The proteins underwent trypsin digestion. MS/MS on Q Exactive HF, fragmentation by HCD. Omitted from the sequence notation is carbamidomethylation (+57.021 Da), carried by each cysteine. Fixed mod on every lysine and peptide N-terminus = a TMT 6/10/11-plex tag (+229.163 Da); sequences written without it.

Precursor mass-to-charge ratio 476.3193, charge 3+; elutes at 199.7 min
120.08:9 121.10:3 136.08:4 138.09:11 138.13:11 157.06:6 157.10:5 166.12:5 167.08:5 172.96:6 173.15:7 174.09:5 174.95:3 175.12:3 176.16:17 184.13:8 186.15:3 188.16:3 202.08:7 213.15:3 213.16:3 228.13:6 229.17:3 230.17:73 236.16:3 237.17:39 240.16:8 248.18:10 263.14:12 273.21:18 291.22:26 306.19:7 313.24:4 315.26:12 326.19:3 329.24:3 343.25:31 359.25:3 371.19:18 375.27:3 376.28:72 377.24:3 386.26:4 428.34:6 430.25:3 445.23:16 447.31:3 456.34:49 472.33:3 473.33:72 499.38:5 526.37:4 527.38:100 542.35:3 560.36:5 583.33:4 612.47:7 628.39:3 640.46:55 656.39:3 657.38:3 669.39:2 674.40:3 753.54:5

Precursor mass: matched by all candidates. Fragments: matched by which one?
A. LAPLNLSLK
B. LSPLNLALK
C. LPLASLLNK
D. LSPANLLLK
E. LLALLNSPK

Option E: LLALLNSPK. The b and y ion matches total 2 for A, 2 for B, 2 for C, 2 for D and 10 for E.

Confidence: 99%
Fragment matches:
internal-NS-CO: 174.09
internal-NS: 202.08
internal-LN: 228.13
whole tag: 230.17
y(2)^2: 237.17
a(1): 315.26
b(1): 343.25
y(1)-NH3: 359.25
y(1): 376.28
a(2): 428.34
b(2): 456.34
y(2): 473.33
a(3): 499.38
b(3): 527.38
y(3)-H2O: 542.35
y(3): 560.36
a(4): 612.47
b(4): 640.46
y(4)-H2O: 656.39
y(4)-NH3: 657.38
y(4): 674.40
b(5): 753.54